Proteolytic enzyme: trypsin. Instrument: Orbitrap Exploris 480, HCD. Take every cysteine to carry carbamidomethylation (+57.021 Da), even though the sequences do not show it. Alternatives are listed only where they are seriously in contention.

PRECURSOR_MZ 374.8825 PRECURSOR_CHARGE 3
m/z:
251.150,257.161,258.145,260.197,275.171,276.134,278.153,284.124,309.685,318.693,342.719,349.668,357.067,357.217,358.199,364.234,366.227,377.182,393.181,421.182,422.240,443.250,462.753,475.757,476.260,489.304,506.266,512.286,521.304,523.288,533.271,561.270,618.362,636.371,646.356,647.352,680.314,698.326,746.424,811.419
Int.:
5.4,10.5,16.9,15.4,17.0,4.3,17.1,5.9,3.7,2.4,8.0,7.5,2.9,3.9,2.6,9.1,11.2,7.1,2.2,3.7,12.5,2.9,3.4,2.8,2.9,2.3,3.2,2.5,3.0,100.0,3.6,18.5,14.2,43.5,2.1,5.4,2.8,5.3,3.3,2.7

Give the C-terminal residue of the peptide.
K, lysine.

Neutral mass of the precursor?
Evaluating 3 × (m/z − 1.00728) gives 1121.626 Da.

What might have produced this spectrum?
VVLLHPADMK (99%)

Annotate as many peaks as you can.
278.153 y2, 349.668 y6²⁺, 393.181 y3, 462.753 y8²⁺, 512.286 y9²⁺, 561.270 y5, 680.314 y6-H2O, 698.326 y6, 811.419 y7

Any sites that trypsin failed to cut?
It has none.

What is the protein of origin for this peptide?
Oxidoreductase alpha (Molybdopterin) subunit (MXAN_4341, Q1D4A9), residues 698 to 707.